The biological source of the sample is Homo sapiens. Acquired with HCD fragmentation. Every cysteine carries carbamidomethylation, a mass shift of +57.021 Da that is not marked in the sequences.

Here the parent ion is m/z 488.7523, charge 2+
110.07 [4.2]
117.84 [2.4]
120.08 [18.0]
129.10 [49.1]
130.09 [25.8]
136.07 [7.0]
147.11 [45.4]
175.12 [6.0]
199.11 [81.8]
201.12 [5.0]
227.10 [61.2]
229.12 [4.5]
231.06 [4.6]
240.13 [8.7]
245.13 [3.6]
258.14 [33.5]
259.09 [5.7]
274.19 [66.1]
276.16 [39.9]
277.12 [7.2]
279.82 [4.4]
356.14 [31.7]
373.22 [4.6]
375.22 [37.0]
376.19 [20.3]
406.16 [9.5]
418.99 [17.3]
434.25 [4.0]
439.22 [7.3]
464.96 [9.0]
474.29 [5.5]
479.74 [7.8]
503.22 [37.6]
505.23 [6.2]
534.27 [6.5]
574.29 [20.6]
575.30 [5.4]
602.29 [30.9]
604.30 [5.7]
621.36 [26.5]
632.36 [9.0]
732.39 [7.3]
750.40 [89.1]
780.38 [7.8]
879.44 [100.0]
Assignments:
120.08 → imm F
129.10 → y1-H2O+
130.09 → y1-NH3+
147.11 → y1+
199.11 → a2+
201.12 → VE-CO internal
227.10 → b2+
229.12 → VE internal
258.14 → y2-H2O+
259.09 → EE internal
276.16 → y2+
277.12 → EF internal
356.14 → b3+
375.22 → y3+
376.19 → EFV internal
406.16 → EEF internal
474.29 → y4+
479.74 → p-H2O++
503.22 → b4+
505.23 → EEFV internal
574.29 → a5+
602.29 → b5+
621.36 → y5+
732.39 → y6-H2O+
750.40 → y6+
879.44 → y7+
Leading candidate: PEEFVVEK (confidence 99%)
Modifications: none; Calculated monoisotopic mass: 975.4913 Da; Precursor error: -1.3 ppm; Intensity explained: 81%; Cleavages seen: 7 of 7; Species: Homo sapiens